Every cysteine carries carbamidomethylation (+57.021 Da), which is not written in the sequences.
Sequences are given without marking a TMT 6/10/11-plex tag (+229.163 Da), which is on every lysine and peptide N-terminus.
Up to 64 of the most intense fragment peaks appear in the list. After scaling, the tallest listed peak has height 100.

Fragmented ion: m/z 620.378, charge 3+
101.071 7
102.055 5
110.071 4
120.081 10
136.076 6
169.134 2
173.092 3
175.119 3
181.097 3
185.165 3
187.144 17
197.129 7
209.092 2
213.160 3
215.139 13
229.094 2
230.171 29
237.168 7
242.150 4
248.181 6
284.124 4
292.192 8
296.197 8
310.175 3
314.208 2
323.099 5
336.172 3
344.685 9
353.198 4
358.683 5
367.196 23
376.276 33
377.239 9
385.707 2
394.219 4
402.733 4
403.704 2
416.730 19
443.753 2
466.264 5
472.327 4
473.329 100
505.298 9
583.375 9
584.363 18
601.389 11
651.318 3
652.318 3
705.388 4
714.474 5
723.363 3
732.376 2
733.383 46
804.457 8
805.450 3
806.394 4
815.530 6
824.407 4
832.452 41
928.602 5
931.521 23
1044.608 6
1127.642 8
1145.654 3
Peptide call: FQNNVVLTIQPK
Chance of being right: 0.99
PTMs: only the fixed ones
Theoretical neutral mass: 1858.1082 Da
Explained intensity: 73%
Bonds covered: 10 of 11
Neutral mass: 1858.112 Da
Residues whose order the peaks leave open: none
Fragment matches:
ion	m/z
immonium Q	101.071
immonium F	120.081
internal-VL-28	185.165
internal-LT-28	187.144
internal-LT-18	197.129
internal-VL	213.160
internal-LT	215.139
internal-NN	229.094
whole tag	230.171
y2^2	237.168
internal-IQ	242.150
internal-VLT-18	296.197
internal-VLT	314.208
y1	376.276
b1	377.239
y2	473.329
b2	505.298
y3-18	583.375
y3-17	584.363
y3	601.389
a4	705.388
y4	714.474
b4	733.383
a5	804.457
b5	832.452
y6	928.602
b6	931.521
b7	1044.608
b8-18	1127.642
b8	1145.654

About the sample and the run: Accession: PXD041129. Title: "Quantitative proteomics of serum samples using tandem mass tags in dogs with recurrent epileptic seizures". The sample under study is from Canis lupus. Serum proteomes of dogs were compared across four groups: healthy controls, idiopathic epilepsy with antiepileptic medication, idiopathic epilepsy without medication, and structural epilepsy. Samples were labeled with TMT six-plex and pooled with an internal standard. Conditions of this sample: material: serum. The protease used was trypsin. Instrument used: Q Exactive.